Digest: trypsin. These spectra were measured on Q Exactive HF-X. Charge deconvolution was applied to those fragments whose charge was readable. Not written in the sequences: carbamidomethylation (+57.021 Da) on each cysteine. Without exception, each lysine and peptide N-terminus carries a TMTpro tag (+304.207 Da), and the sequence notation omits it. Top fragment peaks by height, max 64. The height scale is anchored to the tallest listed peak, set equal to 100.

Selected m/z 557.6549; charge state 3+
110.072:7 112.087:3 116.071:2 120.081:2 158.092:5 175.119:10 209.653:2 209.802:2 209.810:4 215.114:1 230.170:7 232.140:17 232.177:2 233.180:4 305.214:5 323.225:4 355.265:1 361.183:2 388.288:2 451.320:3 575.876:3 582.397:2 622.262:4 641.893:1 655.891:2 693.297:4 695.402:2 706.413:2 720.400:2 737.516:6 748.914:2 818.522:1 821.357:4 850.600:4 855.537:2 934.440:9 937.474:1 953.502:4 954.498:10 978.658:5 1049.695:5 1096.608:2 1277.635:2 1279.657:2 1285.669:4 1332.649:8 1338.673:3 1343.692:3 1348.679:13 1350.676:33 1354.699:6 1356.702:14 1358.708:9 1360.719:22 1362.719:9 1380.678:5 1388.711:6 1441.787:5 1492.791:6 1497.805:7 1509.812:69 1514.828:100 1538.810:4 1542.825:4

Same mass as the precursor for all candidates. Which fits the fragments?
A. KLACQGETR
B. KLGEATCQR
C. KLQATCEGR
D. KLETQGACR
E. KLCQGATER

C fits best. Matching b and y ions: 6 for A, 6 for B, 13 for C, 6 for D and 6 for E.

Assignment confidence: near certain
Assigned peaks:
| m/z | ion |
|---|---|
| 175.119 | y1 +R |
| 232.140 | y2 +G |
| 361.183 | y3 +E |
| 622.262 | y5 +TC |
| 693.297 | y6 +A |
| 821.357 | y7 +Q |
| 934.440 | y8 +L |
| 737.516 | b1 +K |
| 850.600 | b2 +L |
| 978.658 | b3 +Q |
| 1049.695 | b4 +A |
| 575.876 | b5++ +T |
| 655.891 | b6++ +C |
| 158.092 | y1-NH3 |
| 215.114 | y2-NH3 |
| 112.087 | imm R-NH3 |
| 305.214 | intact tag |